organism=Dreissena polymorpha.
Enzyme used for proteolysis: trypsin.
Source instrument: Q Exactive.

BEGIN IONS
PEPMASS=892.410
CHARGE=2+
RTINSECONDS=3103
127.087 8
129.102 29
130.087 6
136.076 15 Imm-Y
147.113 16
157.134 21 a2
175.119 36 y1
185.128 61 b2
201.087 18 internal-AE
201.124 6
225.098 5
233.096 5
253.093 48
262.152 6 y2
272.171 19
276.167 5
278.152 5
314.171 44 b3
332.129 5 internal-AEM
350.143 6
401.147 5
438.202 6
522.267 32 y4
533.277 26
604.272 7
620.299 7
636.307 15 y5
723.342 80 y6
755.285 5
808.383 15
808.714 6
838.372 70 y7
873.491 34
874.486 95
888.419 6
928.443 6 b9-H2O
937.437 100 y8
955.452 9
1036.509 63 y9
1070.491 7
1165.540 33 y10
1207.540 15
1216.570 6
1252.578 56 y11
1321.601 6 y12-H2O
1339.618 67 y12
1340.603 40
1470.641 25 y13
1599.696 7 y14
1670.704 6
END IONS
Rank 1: IAEMSSEVVDSNPYSR, high
PTMs: none | Elemental formula: C74H118N20O29S | Matched intensity: 63% | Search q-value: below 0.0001 | Protein: Ubiquitin-like modifier-activating enzyme 5 (DPMN_185405, A0A9D4DKB6) | Position in protein: 33-48 | Protein's organism: Dreissena polymorpha | Observed mass: 1782.805 Da